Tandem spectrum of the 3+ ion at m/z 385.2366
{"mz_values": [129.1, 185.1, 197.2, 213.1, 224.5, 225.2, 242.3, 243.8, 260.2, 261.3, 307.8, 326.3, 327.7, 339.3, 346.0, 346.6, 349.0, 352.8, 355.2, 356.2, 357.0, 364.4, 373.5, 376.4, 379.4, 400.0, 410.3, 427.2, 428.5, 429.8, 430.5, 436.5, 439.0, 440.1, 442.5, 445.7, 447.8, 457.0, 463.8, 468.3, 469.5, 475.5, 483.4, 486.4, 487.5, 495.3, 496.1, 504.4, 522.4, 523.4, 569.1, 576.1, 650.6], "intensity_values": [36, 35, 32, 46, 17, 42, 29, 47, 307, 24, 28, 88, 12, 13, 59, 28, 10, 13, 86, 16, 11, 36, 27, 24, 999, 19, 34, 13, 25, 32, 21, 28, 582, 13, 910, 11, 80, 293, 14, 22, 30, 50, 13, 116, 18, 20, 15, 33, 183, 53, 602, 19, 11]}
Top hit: QLGGALKPELK
Certainty: 99%
Modifications: none
Elemental formula: C52H92N14O15
Calculated monoisotopic mass: 1152.6867 Da
Mass error: +1.1 ppm
Intensity explained: 54%
Assigned peaks:
y2: 260.2
y4: 486.4
y5(2+): 307.8
y6(2+): 364.4
y8(2+): 428.5
y9(2+): 457.0
y1-H2O: 129.1
y4-H2O: 468.3
y6-H2O(2+): 355.2
b6-H2O: 522.4
b9-H2O(2+): 439.0
b9(2+) or y9-H2O(2+): 447.8
precursor-H2O(3+): 379.4
y4 13C: 487.5
b6-H2O 13C: 523.4

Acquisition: The study's record names Bathymodiolus thermophilus and Bathymodiolus azoricus. Sample conditions: material: gill tissue. The digest was prepared with trypsin. Fragments were measured at unit resolution, so match them within 0.5 m/z.